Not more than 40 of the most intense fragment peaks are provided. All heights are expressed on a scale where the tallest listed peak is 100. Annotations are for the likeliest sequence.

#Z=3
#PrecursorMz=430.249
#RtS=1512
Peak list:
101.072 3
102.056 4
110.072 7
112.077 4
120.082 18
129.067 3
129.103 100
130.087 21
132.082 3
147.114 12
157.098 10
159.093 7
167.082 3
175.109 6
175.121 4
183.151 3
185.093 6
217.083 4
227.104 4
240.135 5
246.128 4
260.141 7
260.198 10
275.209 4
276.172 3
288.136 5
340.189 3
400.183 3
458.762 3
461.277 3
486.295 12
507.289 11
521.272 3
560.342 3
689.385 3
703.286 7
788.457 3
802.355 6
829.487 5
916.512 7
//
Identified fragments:
147.114 → y1 +K
260.198 → y2 +L
486.295 → y4 +PE
829.487 → y7 +SQK
916.512 → y8 +S
458.762 → y8(2+)
507.289 → y9(2+) +P
276.172 → b2 +FK
129.103 → y1-H2O
130.087 → y1-NH3
340.189 → internal PEL
400.183 → internal PSSQ
101.072 → Q immonium
102.056 → E immonium
120.082 → F immonium
Top candidate: FKPSSQKPELK
Confidence in the match: firm
Formula: C59H97N15O17; Intensity explained: 65%; Bond coverage: 6 of 10; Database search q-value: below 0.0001; Protein match: Rab GDP dissociation inhibitor (GDI1, A0A1D8PFX8); Species: Candida albicans; Neutral mass: 1287.725 Da

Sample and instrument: The sample was taken from Candida albicans. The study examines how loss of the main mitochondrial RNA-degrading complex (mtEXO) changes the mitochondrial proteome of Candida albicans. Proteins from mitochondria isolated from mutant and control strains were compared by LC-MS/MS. Sample details: material: isolated mitochondria; extract: FASP trypsin digest. The protein sample was treated with trypsin for digestion. Spectra were recorded on LTQ Orbitrap Elite using HCD fragmentation.